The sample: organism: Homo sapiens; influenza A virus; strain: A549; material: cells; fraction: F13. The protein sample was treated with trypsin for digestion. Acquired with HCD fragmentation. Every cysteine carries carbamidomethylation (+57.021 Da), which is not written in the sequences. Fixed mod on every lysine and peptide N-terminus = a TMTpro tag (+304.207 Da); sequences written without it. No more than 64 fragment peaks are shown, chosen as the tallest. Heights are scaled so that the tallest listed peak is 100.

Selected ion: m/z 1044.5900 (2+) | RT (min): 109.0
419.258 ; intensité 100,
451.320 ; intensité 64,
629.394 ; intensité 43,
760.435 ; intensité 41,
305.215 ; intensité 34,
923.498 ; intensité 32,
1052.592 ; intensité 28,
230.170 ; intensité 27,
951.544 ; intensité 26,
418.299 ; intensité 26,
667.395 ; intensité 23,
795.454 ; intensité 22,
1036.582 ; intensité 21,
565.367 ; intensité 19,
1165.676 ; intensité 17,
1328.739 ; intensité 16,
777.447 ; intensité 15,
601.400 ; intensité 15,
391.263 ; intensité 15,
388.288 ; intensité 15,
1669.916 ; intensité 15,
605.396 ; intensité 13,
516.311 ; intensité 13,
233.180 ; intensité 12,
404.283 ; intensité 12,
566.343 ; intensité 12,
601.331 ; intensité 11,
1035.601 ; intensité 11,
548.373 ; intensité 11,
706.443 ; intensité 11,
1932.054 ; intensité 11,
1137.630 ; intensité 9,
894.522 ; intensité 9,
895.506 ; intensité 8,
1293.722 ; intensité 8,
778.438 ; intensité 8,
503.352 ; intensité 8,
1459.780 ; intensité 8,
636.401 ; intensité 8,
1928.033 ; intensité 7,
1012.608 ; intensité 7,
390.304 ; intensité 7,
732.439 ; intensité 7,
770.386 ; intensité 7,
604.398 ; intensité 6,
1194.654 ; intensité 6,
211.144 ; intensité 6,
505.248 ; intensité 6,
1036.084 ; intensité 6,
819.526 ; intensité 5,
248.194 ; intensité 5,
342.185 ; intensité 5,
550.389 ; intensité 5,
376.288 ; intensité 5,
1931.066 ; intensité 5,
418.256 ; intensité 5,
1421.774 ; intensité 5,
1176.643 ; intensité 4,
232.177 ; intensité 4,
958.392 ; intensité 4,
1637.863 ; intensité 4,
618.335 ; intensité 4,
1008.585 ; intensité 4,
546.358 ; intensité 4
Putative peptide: NPLMYLTGVQTDK (99%)
Modifications: only the fixed ones | Molecular formula: C81[13C]14H156N18[15N]4O27S | Theoretical neutral mass: 2087.1582 Da | Mass error: +3.5 ppm | Backbone bonds with an ion: 12 of 12 | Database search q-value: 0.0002 | Organism: Homo sapiens | Observed mass: 2087.165 Da
Marked peaks: 211.144 int PL, 305.215 tag ion, 342.185 int PLM, 391.263 a1, 419.258 b1, 451.320 y1, 505.248 int PLMY, 516.311 b2, 566.343 y2, 601.400 a3, 618.335 int PLMYL, 629.394 b3, 667.395 y3, 732.439 a4, 760.435 b4, 777.447 y4-H2O, 795.454 y4, 894.522 y5, 895.506 a5, 923.498 b5, 951.544 y6, 1008.585 a6, 1036.582 b6, 1052.592 y7, 1137.630 b7, 1165.676 y8, 1176.643 b8-H2O, 1194.654 b8, 1293.722 b9, 1328.739 y9, 1421.774 b10, 1459.780 y10, 1637.863 b12, 1669.916 y12
Likely also present: VVTYGM(+15.99)ANLLTGPK [z=2] - 503.352 b2, 548.373 y2, 604.398 b3, 605.396 y3, 706.443 y4, 819.526 y5